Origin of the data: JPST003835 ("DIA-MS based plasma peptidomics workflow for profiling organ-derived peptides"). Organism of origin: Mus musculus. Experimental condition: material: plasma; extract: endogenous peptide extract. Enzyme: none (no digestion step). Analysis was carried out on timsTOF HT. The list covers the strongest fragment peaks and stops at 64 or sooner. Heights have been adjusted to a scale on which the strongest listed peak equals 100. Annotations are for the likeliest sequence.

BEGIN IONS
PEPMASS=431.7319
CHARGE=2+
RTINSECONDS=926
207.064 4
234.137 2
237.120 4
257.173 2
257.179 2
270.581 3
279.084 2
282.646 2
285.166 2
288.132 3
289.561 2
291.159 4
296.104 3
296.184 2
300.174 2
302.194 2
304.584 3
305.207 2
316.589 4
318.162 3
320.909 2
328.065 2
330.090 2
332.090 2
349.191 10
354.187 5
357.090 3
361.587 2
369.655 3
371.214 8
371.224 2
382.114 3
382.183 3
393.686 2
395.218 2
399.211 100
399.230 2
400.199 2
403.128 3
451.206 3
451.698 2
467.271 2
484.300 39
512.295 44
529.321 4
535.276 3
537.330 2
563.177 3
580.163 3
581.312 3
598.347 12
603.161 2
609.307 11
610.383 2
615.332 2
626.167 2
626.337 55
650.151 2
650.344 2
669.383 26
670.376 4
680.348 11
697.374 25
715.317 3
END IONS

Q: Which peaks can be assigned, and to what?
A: 285.166 [b3], 399.211 [b4], 512.295 [b5], 626.337 [b6], 697.374 [b7], 349.191 [b7^2], 382.183 [b4-17], 609.307 [b6-17], 680.348 [b7-17], 257.173 [a3], 371.214 [a4], 484.300 [a5], 669.383 [a7]

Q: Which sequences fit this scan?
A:
1. RGANINAF: probable, 95%

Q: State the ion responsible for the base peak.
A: The ion b4 gives the peak at m/z 399.211; it corresponds to the first 4 residues (RGAN), charge 1+.